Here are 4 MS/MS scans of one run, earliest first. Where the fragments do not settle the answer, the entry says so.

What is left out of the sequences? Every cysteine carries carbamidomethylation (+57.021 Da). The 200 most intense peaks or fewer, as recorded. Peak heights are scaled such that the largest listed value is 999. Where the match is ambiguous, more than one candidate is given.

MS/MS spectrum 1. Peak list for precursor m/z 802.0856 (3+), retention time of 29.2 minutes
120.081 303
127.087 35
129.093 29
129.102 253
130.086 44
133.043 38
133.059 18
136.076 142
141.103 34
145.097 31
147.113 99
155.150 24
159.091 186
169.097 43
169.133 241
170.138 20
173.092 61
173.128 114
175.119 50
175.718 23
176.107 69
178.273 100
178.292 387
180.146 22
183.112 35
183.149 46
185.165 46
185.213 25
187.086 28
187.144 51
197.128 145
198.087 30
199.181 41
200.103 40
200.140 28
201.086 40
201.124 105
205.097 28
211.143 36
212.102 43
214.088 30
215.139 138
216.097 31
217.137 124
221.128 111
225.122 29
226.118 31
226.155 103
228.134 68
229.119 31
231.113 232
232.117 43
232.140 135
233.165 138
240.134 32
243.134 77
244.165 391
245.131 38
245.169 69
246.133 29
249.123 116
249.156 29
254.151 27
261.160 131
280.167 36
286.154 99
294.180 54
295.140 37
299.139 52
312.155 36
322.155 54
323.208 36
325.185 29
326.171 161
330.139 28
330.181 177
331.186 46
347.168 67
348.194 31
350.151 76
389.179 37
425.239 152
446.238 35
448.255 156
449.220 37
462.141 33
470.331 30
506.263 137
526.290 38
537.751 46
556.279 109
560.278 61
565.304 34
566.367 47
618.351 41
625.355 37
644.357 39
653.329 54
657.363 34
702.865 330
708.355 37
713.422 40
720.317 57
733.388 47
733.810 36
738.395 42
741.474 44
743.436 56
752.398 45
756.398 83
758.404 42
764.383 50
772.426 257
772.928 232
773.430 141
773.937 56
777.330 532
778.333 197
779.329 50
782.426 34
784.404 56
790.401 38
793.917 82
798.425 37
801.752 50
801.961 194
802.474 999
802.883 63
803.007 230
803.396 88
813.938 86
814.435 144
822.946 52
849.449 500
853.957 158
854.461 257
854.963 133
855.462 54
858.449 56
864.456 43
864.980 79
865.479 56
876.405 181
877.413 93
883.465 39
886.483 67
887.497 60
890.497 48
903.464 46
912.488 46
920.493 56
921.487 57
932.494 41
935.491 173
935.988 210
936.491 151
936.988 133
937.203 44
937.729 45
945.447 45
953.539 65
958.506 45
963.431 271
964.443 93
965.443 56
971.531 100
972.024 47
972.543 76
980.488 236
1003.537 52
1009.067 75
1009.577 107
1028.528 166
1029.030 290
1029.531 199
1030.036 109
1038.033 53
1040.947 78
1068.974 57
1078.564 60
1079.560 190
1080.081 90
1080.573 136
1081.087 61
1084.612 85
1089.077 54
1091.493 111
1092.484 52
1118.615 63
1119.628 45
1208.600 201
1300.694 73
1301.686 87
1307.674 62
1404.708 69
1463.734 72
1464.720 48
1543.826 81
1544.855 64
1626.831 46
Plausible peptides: {"FTVWYYPNTIYVDRDILPK as its M+1 isotope": "good"}
Peak identities:
244.165 → y2+
120.081 → Imm-F
1029.030 → y16++ isotope
772.426 → y13++
854.461 → y14++ isotope
129.102 → y1-H2O+
231.113 → b2-H2O+
772.928 → y13++ isotope
935.988 → y15++ isotope
1029.531 → y16++ 2nd isotope
159.091 → Imm-W
330.181 → b3-H2O+
935.491 → y15++
1028.528 → y16++
853.957 → y14++
936.491 → y15++ 2nd isotope
136.076 → Imm-Y
773.430 → y13++ 2nd isotope
854.963 → y14++ 2nd isotope
936.988 → y15++ 3rd isotope
249.123 → b2+
221.128 → a2+
1030.036 → y16++ 3rd isotope
226.155 → y2-H2O+
147.113 → y1+
245.169 → y2+ isotope
1118.615 → y9+
773.937 → y13++ 3rd isotope
855.462 → y14++ 3rd isotope
801.752 → parent+++
331.186 → b3-H2O+ isotope
1119.628 → y9+ isotope
130.086 → y1-NH3+
232.117 → b2-H2O+ isotope
449.220 → internal VWY
348.194 → b3+
470.331 → y4+

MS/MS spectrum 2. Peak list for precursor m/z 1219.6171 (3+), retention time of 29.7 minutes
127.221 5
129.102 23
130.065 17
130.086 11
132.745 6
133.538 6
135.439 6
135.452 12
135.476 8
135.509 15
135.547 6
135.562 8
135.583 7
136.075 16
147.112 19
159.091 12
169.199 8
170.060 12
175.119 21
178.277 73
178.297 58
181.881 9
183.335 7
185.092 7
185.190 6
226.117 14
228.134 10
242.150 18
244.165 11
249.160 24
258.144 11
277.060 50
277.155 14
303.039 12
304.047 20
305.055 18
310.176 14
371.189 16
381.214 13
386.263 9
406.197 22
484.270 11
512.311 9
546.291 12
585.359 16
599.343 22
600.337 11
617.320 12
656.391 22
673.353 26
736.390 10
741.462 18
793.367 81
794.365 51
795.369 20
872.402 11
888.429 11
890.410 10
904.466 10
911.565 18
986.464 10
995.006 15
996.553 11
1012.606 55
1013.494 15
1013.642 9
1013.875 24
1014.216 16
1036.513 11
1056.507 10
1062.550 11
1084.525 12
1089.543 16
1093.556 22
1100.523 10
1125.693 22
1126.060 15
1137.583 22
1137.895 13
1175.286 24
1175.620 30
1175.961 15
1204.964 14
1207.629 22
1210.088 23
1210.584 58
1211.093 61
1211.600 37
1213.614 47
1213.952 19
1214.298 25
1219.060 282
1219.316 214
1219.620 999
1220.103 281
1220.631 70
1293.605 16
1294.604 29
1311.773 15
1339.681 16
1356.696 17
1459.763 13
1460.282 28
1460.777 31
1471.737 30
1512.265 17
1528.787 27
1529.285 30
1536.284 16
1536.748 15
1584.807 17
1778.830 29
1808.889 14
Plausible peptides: {"LYELDGLREGPIDLGACN(deam)QDDWITAVRPVIEK": "tentative", "LYELDGLREGPIDLGACNQ(deam)DDWITAVRPVIEK": "speculative", "LYELDGLREGPIDLGACNQDDWITAVRPVIEK as its M+1 isotope": "speculative"}
Peak identities (first sequence):
1012.606 → y9+
1213.614 → parent-H2O+++
1471.737 → b13+
249.160 → a2+
129.102 → y1-H2O+
1125.693 → y10+
656.391 → y11++
1093.556 → y19++
406.197 → b3+
1213.952 → parent-H2O+++ isotope
147.112 → y1+
911.565 → y8+
741.462 → y6+
242.150 → internal LGA
1584.807 → b14+
1512.265 → y27++
1356.696 → b12+
585.359 → y5+
1339.681 → b12-NH3+
136.075 → Imm-Y
1089.543 → b9+
1536.748 → b27++
1311.773 → y11+
277.155 → b2+
1084.525 → y19-H2O++
159.091 → Imm-W
258.144 → y2-H2O+
130.086 → y1-NH3+

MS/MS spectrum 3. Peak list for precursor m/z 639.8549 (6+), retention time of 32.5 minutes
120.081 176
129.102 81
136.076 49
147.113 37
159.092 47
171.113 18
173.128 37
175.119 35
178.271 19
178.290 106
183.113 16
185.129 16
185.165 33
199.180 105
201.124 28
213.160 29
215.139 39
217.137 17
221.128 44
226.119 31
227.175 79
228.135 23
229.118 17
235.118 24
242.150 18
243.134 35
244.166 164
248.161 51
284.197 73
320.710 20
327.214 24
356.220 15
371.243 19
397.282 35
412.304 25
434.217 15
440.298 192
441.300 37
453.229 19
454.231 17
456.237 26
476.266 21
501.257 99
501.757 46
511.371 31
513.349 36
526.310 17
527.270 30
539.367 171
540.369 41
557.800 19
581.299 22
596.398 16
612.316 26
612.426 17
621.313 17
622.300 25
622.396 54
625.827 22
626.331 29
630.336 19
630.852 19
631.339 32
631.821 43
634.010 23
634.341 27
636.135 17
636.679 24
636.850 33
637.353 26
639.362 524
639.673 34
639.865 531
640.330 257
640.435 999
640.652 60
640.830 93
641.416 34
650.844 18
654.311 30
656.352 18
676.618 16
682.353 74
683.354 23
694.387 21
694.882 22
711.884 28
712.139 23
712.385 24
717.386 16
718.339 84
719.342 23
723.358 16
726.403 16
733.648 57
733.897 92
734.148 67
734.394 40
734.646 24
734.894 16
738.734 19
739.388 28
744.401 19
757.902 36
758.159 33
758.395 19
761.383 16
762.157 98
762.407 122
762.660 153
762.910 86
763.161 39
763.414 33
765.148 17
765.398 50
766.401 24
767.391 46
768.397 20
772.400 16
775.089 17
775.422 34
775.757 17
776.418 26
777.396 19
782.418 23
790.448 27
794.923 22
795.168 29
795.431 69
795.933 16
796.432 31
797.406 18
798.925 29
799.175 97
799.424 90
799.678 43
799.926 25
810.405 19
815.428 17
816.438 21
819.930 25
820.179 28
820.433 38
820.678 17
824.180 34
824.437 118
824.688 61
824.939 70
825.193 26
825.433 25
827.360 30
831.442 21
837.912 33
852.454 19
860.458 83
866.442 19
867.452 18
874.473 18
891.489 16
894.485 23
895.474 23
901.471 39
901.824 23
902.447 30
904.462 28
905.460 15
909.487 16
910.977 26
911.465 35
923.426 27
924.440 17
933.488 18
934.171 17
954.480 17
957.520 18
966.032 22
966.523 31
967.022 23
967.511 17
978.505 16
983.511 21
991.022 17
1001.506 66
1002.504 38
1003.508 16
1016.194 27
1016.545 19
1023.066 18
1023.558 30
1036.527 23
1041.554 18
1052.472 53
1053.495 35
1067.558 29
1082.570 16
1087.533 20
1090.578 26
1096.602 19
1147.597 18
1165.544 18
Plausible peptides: {"RVALVTFNSAAHNKPSLIRDLLDSVLPHLYNETK as its M+2 isotope": "good"}
Peak identities:
440.298 → b4+
120.081 → b2-NH3++
539.367 → b5+
501.257 → y8++
129.102 → y1-H2O+
284.197 → internal VAL
795.431 → b15-NH3++
1001.506 → y8+
248.161 → y2+
136.076 → Imm-Y
501.757 → y8++ isotope
767.391 → y6+
540.369 → b5+ isotope
1002.504 → y8+ isotope
147.113 → y1+
441.300 → b4+ isotope
775.422 → y20+++ isotope
636.850 → parent-NH3^6 isotope
796.432 → b15-NH3++ 2nd isotope
511.371 → a5+
654.311 → y5+
904.462 → y7+
412.304 → a4+
327.214 → b3+
636.679 → parent-NH3^6
768.397 → y6+ isotope
320.710 → b6++
557.800 → y9++
650.844 → y11++
775.089 → y20+++
775.757 → y20+++ 2nd isotope
795.933 → b15-NH3++ isotope
1003.508 → y8+ 2nd isotope
905.460 → y7+ isotope

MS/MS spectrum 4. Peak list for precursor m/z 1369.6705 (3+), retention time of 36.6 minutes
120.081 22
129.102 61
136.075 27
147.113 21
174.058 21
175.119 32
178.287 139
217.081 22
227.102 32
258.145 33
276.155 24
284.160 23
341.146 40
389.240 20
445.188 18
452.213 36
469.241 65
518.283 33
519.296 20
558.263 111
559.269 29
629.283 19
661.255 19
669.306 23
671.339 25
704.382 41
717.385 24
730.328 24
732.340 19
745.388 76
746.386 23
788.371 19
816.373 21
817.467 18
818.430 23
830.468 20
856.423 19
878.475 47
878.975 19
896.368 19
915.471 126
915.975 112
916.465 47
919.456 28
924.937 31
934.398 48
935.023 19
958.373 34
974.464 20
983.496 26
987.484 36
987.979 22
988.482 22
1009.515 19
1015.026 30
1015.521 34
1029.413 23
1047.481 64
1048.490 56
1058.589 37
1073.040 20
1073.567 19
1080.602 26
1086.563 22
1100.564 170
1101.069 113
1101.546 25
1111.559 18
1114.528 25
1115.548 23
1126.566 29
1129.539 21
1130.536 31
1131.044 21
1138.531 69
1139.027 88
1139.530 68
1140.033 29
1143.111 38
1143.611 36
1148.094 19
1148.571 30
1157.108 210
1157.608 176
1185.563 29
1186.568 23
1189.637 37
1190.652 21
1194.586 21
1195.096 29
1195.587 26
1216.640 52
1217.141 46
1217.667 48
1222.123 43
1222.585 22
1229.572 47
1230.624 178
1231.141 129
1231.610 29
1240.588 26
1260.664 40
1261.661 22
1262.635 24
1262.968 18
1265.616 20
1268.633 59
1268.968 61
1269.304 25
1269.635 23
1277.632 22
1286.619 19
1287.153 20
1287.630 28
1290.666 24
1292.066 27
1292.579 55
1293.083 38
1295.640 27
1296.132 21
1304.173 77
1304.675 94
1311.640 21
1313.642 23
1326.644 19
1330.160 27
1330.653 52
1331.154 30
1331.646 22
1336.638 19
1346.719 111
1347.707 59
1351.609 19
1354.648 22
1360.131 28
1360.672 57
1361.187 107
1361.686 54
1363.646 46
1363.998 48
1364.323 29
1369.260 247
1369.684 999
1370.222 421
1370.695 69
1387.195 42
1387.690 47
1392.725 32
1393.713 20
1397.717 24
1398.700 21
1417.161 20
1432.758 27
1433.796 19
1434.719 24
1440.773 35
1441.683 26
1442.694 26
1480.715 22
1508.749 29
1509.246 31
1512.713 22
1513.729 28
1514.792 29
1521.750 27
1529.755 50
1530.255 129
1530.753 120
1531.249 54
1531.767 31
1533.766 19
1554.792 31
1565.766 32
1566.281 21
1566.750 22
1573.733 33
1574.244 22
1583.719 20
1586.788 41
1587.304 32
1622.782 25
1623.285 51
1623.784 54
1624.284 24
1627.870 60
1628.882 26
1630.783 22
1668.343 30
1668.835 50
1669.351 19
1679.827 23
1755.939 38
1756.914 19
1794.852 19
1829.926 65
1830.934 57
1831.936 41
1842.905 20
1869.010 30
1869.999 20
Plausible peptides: {"TSISEETIDNGWLSALQ(deam)LEAVTYAAQQHETFLPNGDR as its M+1 isotope": "tentative", "TSISEETIDNGWLSALQLEAVTYAAQQHETFLPNGDR as its M+2 isotope": "speculative", "TSISEETIDN(deam)GWLSALQLEAVTYAAQQHETFLPNGDR as its M+1 isotope": "speculative"}
Peak identities (first sequence):
1530.255 → b28++ isotope
1530.753 → b28++ 2nd isotope
558.263 → y5+
1531.249 → b28++ 3rd isotope
1330.653 → y24++
1529.755 → b28++
1387.690 → y25++ isotope
1363.646 → parent-NH3+++
1387.195 → y25++
175.119 → y1+
1565.766 → y28++
1130.536 → y20++
1509.246 → y27++ isotope
1331.154 → y24++ isotope
559.269 → y5+ isotope
1508.749 → y27++
1185.563 → y10+
919.456 → y8+
1513.729 → y13+ isotope
136.075 → Imm-Y
1442.694 → y12+ isotope
1441.683 → y12+
671.339 → y6+
730.328 → b7-H2O+
1679.827 → y30++
284.160 → b3-H2O+
1313.642 → y11+
818.430 → y7+
1186.568 → y10+ isotope
120.081 → Imm-F
1331.646 → y24++ 2nd isotope
1566.750 → y14-NH3+
1512.713 → y13+
1566.281 → y28++ isotope
1131.044 → y20++ isotope
1287.153 → y23++
629.283 → b6-H2O+
1794.852 → y32++

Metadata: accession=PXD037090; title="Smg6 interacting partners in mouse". The sample was sourced from Mus musculus. Sample details: material: chromatoid body from testis; genotype: Smg6 germ-cell conditional knockout (Ngn3-Cre); extract: DDX4 immunoprecipitation (chromatoid body isolation). Enzyme used for proteolysis: trypsin. MS/MS on LTQ Orbitrap Elite, fragmentation by HCD.